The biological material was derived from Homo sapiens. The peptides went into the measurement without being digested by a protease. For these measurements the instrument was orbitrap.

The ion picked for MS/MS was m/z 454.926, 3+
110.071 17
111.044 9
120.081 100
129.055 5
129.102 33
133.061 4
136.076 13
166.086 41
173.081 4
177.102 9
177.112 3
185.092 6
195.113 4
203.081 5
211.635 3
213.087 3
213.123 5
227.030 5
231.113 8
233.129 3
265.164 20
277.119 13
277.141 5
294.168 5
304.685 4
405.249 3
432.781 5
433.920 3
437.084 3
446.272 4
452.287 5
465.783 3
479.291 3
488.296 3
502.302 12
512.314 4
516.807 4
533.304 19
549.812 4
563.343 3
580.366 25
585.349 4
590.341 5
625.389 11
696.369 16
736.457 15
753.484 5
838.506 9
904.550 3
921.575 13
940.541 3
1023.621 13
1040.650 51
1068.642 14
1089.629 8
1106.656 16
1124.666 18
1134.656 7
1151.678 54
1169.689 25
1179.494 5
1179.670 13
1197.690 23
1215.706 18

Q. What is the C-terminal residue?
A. F (phenylalanine).

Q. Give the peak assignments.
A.
  166.086 y1
  294.168 b2
  211.635 b3²⁺
  304.685 b5²⁺
  736.457 b6
  432.781 b7²⁺
  921.575 b8
  1068.642 b9
  1197.690 b10
  277.119 y2-H2O
  277.141 b2-NH3
  904.550 b8-NH3
  452.287 b8-H2O²⁺
  1179.670 b10-H2O
  1040.650 a9
  1169.689 a10
  110.071 imm H
  120.081 imm F

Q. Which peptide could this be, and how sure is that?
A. HRKSVKKGFEF
P(correct): 99%
Other candidates: -